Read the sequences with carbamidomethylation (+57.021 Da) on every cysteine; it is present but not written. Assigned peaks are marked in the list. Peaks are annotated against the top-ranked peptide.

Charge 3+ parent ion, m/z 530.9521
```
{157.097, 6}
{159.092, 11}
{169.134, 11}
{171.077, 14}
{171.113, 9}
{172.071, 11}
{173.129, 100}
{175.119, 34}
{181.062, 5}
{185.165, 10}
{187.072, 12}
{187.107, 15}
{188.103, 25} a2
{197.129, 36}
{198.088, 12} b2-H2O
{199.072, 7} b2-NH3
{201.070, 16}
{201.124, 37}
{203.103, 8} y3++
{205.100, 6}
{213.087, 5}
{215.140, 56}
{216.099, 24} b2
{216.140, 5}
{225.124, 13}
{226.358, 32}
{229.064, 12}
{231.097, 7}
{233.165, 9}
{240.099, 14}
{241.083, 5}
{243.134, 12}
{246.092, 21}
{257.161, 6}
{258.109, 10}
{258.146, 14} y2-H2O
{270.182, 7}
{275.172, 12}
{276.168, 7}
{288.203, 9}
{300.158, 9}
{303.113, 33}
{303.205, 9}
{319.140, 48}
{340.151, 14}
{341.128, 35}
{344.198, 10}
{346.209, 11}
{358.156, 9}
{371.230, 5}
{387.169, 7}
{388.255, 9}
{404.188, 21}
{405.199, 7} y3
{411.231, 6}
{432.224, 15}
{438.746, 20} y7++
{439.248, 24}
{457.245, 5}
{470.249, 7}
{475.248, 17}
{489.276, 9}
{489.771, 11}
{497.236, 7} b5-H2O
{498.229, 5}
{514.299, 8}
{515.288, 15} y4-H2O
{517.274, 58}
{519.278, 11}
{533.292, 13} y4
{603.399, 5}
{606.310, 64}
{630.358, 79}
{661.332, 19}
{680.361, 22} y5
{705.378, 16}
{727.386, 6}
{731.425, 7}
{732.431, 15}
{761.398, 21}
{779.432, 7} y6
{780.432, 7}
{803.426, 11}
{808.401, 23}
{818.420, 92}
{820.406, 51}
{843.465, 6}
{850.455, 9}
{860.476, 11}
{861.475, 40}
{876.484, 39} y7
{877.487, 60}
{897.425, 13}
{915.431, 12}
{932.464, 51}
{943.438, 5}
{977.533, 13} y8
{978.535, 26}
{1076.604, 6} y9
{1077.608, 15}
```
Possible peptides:
1. NTEGIVTPVFKEEK | probable
Molecular formula: C71H115N17O24; Error: +2.8 ppm; Share of listed intensity explained: 13%; Backbone bonds with an ion: 8 of 13; Protein's organism: Homo sapiens; Neutral mass: 1589.834 Da

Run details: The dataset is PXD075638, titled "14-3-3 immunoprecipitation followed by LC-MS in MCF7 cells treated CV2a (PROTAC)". The sample was sourced from Homo sapiens. Sample conditions: strain: MCF7; material: cells; extract: pan-14-3-3 immunoprecipitation. The protease used was trypsin. Spectra from Orbitrap Exploris 480, fragmentation method HCD.